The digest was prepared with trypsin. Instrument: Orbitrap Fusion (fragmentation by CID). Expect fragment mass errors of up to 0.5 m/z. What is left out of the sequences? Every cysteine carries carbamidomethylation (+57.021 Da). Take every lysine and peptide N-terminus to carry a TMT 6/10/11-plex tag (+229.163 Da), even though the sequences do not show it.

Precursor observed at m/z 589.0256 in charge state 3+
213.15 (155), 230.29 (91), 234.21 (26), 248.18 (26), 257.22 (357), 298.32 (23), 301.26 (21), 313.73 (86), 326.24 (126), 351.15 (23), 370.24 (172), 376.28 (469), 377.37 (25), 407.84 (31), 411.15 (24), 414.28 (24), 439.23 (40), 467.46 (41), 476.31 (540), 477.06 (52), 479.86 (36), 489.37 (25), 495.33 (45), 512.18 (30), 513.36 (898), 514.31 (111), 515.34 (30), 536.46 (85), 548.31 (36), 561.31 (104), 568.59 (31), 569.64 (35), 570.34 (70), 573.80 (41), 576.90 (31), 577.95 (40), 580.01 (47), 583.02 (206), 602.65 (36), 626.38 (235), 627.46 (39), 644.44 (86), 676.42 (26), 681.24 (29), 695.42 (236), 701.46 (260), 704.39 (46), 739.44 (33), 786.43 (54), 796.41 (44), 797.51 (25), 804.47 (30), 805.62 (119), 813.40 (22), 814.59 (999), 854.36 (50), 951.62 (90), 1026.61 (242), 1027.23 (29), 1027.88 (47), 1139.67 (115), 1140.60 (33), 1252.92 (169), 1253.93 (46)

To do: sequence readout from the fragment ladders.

Precursor m/z = 589.0256, charge = 3+, neutral mass = 1764.055 Da.

Here is the y series, read from the C-terminus and starting from water plus a proton (19.018):
y1 376.28: +357.26 = K(+229.16)
y2 513.36: +137.08 = H
y4 739.44: +226.08 = a gap that fits E + P, or L/I + L/I (order open)
y6 951.62: +212.18 = a gap that fits D + P, or L/I + V (order open)
Final y -> MH+: 813.44 = a gap, not read here

b ladder as read from the N-terminus, with a proton (1.007) as the base:
b1 301.26: +300.25 = A with the terminal +229.16
b2 414.28: +113.02 = L/I
b4 644.44: +230.16 = a gap that fits D + D, or E + T, or M + V (order open)
b5 701.46: +57.02 = G
b6 814.59: +113.13 = L/I
b8 1026.61: +212.02 = a gap that fits D + P, or L/I + V (order open)
b9 1139.67: +113.06 = L/I
Subtracting water and the last b ion from MH+: 607.38 = a gap, not read here

b 1139.67 plus y 513.36 differs from the neutral mass plus two protons by 113.04 = L/I

Result: AL[gap 230.16]GL[gap 212.02]LLHK, incomplete where a mass is shown. I and L are not distinguished.

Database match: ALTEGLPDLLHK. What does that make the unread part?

Gap 230.16 -> TE (230.090)
Gap 212.02 -> PD (212.080)
Total: 1764.055 Da calculated, 1764.055 Da from the precursor.

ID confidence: 99%
Fragment assignments:
814.59	b6
513.36	y2
476.31	y6^2+
376.28	y1
257.22	y2^2+
701.46	b5
1026.61	b8
695.42	b11^2+
583.02	precursor-H2O^3+
370.24	y4^2+
1139.67	b9
514.31	y2 isotope
561.31	y8^2+ or b9-H2O^2+
951.62	y6
313.73	y3^2+
644.44	b4
570.34	b9^2+
495.33	y2-H2O
739.44	y4
1140.60	b9 isotope
407.84	b6^2+
676.42	y10^2+
377.37	y1 isotope
414.28	b2
301.26	b1